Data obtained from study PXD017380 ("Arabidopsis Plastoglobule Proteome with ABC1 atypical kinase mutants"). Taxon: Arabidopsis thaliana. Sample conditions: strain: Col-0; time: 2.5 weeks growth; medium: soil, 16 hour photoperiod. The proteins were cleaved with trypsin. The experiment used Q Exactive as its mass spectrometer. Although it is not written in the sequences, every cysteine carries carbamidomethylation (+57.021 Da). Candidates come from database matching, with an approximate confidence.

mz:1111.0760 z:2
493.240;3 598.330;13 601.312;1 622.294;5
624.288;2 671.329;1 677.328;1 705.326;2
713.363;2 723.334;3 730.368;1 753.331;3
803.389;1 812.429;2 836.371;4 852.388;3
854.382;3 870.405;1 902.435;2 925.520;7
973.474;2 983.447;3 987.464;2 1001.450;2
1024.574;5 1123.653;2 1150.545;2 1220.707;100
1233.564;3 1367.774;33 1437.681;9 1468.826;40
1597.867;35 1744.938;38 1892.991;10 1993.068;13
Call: MPTFFETFPVVLVDGD(-h2o)GIVR, 80% or anything else, 20%
Observed mass: 2220.137 Da
Fragment annotation: {"y6": 598.330, "internal PTFFE": 622.294, "b5": 624.288, "y7": 713.363, "internal PTFFET": 723.334, "b6": 753.331, "y8": 812.429, "b7-H2O": 836.371, "b7": 854.382, "y9": 925.520, "b8-H2O": 983.447, "b8": 1001.450, "y10": 1024.574, "y11": 1123.653, "y12": 1220.707, "y13": 1367.774, "y14": 1468.826, "y15": 1597.867, "y16": 1744.938, "y18": 1993.068}